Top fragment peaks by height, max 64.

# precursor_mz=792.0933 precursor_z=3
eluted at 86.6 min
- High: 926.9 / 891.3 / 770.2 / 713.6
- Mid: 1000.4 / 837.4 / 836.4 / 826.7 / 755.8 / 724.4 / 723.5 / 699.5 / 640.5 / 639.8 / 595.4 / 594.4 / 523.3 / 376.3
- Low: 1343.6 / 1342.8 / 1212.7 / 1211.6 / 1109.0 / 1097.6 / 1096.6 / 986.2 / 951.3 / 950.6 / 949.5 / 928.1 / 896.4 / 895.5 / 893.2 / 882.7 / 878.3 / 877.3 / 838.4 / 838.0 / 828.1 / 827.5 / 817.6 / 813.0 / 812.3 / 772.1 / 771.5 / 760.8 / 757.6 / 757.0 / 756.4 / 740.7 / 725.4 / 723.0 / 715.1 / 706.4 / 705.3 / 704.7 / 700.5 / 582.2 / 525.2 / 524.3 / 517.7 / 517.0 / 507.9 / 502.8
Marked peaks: 376.3 y1 | 523.3 y2 | 594.4 y3 | 723.5 y4 | 836.4 y5 | 949.5 y6 | 1096.6 y7 | 1211.6 y8 | 1342.8 y9 | 895.5 b6 | 517.0 b7^2+ | 582.2 b8^2+ | 639.8 b9^2+ | 713.6 b10^2+ | 770.2 b11^2+ | 826.7 b12^2+ | 891.3 b13^2+ | 926.9 b14^2+ | 1000.4 b15^2+ | 877.3 b6-H2O | 524.3 y2 isotope | 595.4 y3 isotope | 724.4 y4 isotope | 837.4 y5 isotope | 950.6 y6 isotope | 1097.6 y7 isotope
Sequences that fit:
- [+229.1629]-ATYTQTHMDFIIEAFK[+229.1629]: 99%
PTMs: a TMT 6/10/11-plex tag on the N-terminus and a TMT 6/10/11-plex tag on K16
Chemical formula: C104[13C]8H170N22[15N]2O30S
Cleavages seen: 10 of 15
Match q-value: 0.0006
Protein match: Tryptophanase (tnaA, Q8XB34)
Residues: 425-440
Protein's organism: Escherichia coli
Observed mass: 2373.258 Da
Stretches of unproven order: A1-T6

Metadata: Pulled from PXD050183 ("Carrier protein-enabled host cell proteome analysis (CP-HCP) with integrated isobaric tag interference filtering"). The biological source of the sample is Escherichia coli. Recorded for this sample: strain: DH5-alpha; material: cell lysate digest; medium: LB broth. The proteins underwent trypsin digestion. Instrument: Orbitrap Fusion; fragmentation: CID. Fragment m/z values are accurate only to about 0.5.